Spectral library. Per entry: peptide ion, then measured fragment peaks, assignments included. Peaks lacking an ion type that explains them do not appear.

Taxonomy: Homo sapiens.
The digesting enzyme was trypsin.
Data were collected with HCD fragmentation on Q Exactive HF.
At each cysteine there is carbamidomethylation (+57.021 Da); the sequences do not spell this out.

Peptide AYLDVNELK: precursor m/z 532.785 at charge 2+
(129.102 | 488) <y1-H2O>;(130.086 | 334) <y1-NH3>;(136.076 | 8955) <immonium Y>;(147.113 | 601) <y1>;
(187.107 | 136) <DV-CO internal>;(201.123 | 268) <LD-CO internal>;(207.113 | 10000) <a2>;(214.119 | 246) <VN internal>;
(215.103 | 155) <DV internal>;(216.098 | 125) <NE-CO internal>;(226.082 | 196) <NE-H2O internal>;(229.118 | 394) <LD internal>;
(235.108 | 3452) <b2>;(242.186 | 125) <y2-H2O>;(244.093 | 970) <NE internal>;(249.160 | 891) <YL-CO internal>;
(260.197 | 1132) <y2>;(277.154 | 207) <YL internal>;(328.187 | 155) <LDV internal>;(329.145 | 455) <DVN internal>;
(339.166 | 107) <NEL-H2O internal>;(343.161 | 538) <VNE internal>;(348.193 | 111) <b3>;(357.177 | 520) <NEL internal>;
(371.229 | 477) <y3-H2O>;(389.238 | 426) <y3>;(392.183 | 175) <YLD internal>;(442.228 | 164) <LDVN internal>;
(456.245 | 109) <VNEL internal>;(458.188 | 1055) <DVNE internal>;(486.256 | 247) <y4-NH3>;(503.282 | 1096) <y4>;
(602.350 | 2150) <y5>;(700.353 | 217) <y6-NH3>;(717.377 | 4272) <y6>;(812.452 | 125) <y7-H2O>;
(813.441 | 209) <y7-NH3>;(830.461 | 5332) <y7>;(993.519 | 230) <y8>
Certainty: 0.99